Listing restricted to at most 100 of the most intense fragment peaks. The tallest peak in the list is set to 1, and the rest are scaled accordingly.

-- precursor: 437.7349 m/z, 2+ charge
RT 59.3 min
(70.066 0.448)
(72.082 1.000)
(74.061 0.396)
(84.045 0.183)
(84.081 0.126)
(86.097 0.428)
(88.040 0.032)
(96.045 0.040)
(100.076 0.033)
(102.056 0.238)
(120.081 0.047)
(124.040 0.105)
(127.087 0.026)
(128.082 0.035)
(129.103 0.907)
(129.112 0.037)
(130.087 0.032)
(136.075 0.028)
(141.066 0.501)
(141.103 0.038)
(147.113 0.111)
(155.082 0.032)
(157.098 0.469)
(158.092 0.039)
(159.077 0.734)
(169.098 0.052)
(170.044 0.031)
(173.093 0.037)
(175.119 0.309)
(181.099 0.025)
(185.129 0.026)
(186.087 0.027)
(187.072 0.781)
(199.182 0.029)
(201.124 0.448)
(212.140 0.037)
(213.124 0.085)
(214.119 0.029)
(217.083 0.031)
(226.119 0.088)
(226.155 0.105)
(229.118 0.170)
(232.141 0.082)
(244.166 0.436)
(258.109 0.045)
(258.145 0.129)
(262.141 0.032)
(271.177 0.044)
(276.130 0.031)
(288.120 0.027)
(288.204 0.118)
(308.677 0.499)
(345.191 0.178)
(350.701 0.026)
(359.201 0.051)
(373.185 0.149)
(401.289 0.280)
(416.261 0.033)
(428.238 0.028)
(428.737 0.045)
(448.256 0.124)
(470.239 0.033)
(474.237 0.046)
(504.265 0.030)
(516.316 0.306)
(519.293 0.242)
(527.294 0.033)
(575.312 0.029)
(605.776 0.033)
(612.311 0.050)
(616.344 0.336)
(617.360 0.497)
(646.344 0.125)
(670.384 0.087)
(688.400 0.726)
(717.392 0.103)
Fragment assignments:
74.061  imm T
84.045  imm E-H2O
86.097  imm L/I
88.040  imm D
102.056  imm E
129.112  imm R
158.092  y1-NH3
159.077  a2
175.119  y1
187.072  b2
258.109  b3
271.177  y2-NH3
288.120  int(ATD)
288.204  y2
401.289  y3
516.316  y4
617.360  y5
670.384  y6-H2O
688.400  y6
Assignment: GEATDLLR - very strong
Mods: none
Formula: C36H63N11O14
Error: -0.4 ppm
Explained intensity: 40%
Bonds covered: 6 of 7
Protein: Caveolae-associated protein 1 (Cavin1, O54724)
Protein positions: 358-365
Measured neutral mass: 873.455 Da
Order taken from the database: G1-E2
Probably mixed in: GVTPAGFPK (2+, m/z 437.25): y1 147.113, b2 157.098, y2 244.166, b3 258.145, y4 448.256, y5 519.293, y6 616.344, y7 717.392

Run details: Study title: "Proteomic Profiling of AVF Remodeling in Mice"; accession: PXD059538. Material from Mus musculus was analysed. Experimental condition: material: inferior vena cava tissue; time: postoperative day 7. Proteolysis was carried out with trypsin. MS instrument: Q Exactive HF.